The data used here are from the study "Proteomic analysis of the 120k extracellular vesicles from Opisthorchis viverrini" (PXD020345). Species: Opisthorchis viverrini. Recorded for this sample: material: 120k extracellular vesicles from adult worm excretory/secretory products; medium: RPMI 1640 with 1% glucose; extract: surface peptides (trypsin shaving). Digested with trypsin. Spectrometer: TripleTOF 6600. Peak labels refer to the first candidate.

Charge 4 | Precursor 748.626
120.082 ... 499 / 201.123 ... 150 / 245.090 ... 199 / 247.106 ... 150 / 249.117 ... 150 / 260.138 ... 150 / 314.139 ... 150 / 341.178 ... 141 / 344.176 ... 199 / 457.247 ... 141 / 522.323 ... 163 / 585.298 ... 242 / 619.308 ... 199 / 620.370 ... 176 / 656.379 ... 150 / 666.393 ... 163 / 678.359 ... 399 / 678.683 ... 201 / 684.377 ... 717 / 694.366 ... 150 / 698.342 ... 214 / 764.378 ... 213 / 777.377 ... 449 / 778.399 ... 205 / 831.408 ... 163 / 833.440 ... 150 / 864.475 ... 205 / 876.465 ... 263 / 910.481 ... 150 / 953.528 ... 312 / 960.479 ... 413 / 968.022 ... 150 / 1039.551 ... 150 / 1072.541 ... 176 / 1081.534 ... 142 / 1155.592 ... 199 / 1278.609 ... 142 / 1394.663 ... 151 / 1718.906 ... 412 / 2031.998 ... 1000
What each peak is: {"imm F": 120.082, "b4": 457.247, "b5": 585.298, "a6": 656.379, "b6": 684.377, "y7": 777.377, "y8": 876.465, "y16^2": 910.481, "b8": 960.479, "y19-17^2": 1072.541, "y15": 1718.906, "y18": 2031.998}
Interpretation: M(ox)PVLQVFEPDTPDKPKNYVESMAIAR
Confidence: 90%
PTMs: oxidation on M1
Calculated monoisotopic mass: 2990.4882 Da
Intensity explained: 47%
Backbone bonds with an ion: 8 of 25
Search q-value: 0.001
Neutral mass: 2990.475 Da
Order not fixed by the main ion series: M1-L4, F7-E8, P9-D10, P12-Y18, E20-R26